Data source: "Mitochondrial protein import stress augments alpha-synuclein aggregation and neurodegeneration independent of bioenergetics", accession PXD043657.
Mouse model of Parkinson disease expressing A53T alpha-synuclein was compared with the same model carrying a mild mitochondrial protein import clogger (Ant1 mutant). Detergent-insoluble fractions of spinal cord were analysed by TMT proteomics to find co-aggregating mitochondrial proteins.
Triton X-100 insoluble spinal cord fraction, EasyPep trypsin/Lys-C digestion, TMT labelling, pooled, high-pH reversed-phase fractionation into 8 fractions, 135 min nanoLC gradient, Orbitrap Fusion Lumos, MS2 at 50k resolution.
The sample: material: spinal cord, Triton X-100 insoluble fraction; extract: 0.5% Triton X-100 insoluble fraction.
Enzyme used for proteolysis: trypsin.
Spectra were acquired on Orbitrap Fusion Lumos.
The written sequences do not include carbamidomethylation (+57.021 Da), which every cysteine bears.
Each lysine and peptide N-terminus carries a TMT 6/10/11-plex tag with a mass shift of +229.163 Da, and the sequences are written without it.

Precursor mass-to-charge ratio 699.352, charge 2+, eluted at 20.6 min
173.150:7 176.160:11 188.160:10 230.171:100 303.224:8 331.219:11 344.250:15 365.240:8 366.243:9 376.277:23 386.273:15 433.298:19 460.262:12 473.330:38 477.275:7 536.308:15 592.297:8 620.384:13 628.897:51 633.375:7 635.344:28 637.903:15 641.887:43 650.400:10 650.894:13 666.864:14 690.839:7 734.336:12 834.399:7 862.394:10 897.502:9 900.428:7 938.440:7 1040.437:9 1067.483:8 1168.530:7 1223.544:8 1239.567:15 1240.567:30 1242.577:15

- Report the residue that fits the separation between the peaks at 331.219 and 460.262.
  Peak-to-peak difference 129.043; matches glutamate (E), residue mass 129.043.

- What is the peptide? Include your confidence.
  TECNQCK (near certain)

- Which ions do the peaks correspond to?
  [(376.28, "y(1)"), (536.31, "y(2)"), (938.44, "y(5)"), (1067.48, "y(6)"), (331.22, "b(1)"), (460.26, "b(2)"), (734.34, "b(4)"), (862.39, "b(5)"), (303.22, "a(1)"), (592.30, "a(3)"), (834.40, "a(5)"), (690.84, "parent-NH3++"), (230.17, "tag ion")]

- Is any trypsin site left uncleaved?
  No, none.

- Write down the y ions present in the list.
  y1, y2, y5 and y6.

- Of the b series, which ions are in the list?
  b1, b2, b4 and b5.

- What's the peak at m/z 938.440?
  Assignment for m/z 938.440: y(5), i.e. the last 5 residues (CNQCK), charge 1+.